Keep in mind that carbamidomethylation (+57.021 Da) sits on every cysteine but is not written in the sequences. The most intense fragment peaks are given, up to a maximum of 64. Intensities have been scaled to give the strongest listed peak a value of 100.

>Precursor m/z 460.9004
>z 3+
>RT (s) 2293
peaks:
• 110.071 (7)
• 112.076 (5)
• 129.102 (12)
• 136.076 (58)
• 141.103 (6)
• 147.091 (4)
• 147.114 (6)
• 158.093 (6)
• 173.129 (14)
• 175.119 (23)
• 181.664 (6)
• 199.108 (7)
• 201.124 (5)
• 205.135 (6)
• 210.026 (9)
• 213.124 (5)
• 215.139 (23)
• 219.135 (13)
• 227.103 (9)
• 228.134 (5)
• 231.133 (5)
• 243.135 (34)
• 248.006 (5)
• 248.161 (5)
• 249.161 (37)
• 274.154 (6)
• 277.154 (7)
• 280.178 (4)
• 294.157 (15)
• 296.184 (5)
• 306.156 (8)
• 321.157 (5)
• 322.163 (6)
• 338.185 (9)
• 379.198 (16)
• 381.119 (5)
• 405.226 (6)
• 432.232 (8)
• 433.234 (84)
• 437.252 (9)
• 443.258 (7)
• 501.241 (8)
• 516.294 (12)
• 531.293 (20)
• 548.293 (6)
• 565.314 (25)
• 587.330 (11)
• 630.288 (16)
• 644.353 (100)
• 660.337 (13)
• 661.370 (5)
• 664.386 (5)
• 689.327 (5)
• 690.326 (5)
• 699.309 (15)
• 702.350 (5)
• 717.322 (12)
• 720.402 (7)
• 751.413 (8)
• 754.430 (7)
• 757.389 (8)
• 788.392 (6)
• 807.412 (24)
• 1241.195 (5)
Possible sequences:
1) RDATGESVQVYR (confidence 99%)
Theoretical neutral mass: 1379.6793 Da; Precursor error: +0.0 ppm; Intensity explained: 25%; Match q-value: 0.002; Organism: Mycobacterium tuberculosis; Precursor neutral mass: 1379.679 Da; Residues whose order the peaks leave open: R1-G5
What each peak is: 175.12 (y1), 338.19 (y2), 437.25 (y3), 565.31 (y4), 664.39 (y5), 751.41 (y6), 501.24 (b5), 630.29 (b6), 717.32 (b7), 158.09 (y1-NH3), 321.16 (y2-NH3), 548.29 (y4-NH3), 699.31 (b7-H2O), 689.33 (a7), 136.08 (Imm-Y)

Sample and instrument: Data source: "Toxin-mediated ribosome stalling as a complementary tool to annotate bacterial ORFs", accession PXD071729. Species of origin: Mycobacterium tuberculosis H37Rv. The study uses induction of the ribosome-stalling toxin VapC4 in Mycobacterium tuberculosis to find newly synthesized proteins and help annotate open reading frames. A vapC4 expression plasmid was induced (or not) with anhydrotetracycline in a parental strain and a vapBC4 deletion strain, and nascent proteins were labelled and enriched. Protein digestion was performed with trypsin. Spectra were acquired on Orbitrap Eclipse.